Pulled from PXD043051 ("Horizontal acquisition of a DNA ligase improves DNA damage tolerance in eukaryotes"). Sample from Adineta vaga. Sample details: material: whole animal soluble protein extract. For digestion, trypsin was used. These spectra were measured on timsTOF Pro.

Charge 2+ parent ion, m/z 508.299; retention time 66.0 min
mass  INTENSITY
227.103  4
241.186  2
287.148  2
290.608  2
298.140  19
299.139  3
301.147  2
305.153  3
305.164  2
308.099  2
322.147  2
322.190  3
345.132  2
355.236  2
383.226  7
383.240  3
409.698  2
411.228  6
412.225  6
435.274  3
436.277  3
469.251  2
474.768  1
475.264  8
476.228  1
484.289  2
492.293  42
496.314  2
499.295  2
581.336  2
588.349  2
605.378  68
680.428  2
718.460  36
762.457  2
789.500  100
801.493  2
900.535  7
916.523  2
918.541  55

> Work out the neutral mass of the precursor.
Applying (m/z − 1.00728) × 2 yields 1014.583 Da.

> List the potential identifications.
PEAIIGIFR (99%)

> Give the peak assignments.
227.103	b(2)
298.140	b(3)
305.164	y(2)-NH3
322.190	y(2)
355.236	int. AIIG
411.228	b(4)
435.274	y(3)
475.264	y(4)-NH3
492.293	y(4)
499.295	p-H2O^2
581.336	b(6)
588.349	y(5)-NH3
605.378	y(5)
718.460	y(6)
789.500	y(7)
900.535	y(8)-H2O
918.541	y(8)

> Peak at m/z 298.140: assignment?
For m/z 298.140, the assignment is b(3): the first 3 residues (PEA), charge 1+.

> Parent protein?
15-oxoprostaglandin 13-reductase (EDS130_LOCUS12072, A0A814CU47, Adineta ricciae), residues 329 to 337; the same sequence is also encoded elsewhere (other genes: 2).

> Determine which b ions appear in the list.
b2, b3, b4 and b6.

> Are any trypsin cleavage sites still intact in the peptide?
None present.